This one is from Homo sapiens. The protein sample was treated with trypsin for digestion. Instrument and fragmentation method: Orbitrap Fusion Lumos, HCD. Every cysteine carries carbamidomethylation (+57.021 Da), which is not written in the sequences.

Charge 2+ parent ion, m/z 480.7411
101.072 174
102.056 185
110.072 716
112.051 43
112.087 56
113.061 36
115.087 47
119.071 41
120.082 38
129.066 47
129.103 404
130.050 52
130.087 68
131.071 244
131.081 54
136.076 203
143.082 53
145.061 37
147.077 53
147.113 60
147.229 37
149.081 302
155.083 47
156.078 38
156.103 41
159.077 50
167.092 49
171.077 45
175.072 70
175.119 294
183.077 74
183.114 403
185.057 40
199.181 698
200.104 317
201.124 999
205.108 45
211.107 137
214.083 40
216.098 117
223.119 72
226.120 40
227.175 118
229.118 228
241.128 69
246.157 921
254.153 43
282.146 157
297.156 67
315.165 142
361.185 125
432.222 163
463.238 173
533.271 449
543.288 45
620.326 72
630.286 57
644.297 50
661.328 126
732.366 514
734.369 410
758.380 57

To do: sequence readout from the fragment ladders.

Precursor neutral mass is 959.468 Da (m/z 480.7411, charge state 2+).

y ions read from the C-terminal end; the starting point is water plus a proton (19.018):
y1 175.119: +156.101 = R
y2 246.157: +71.038 = A
y3 361.185: +115.028 = D
y4 432.222: +71.037 = A
y5 533.271: +101.049 = T
y6 661.328: +128.057 = Q
y7 732.366: +71.038 = A
Step from the final y ion to the whole peptide (MH+): 228.11 = a gap that could be D + L/I, or E + V, or M + P

These singly charged ions give only part of the sequence: <gap 228.11>AQTADAR.

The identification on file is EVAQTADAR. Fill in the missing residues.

EV accounts for the 228.11 gap (calc. 228.111).
Its calculated mass is 959.467 Da, and the precursor gives 959.468.

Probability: 0.99
Annotated peaks: 101.072 imm(Q), 102.056 a1, 112.087 imm(R-17), 175.119 y1, 200.104 internal-AQ, 201.124 a2, 211.107 b2-18, 229.118 b2, 246.157 y2, 282.146 b3-18, 361.185 y3, 432.222 y4, 533.271 y5, 644.297 y6-17, 661.328 y6, 732.366 y7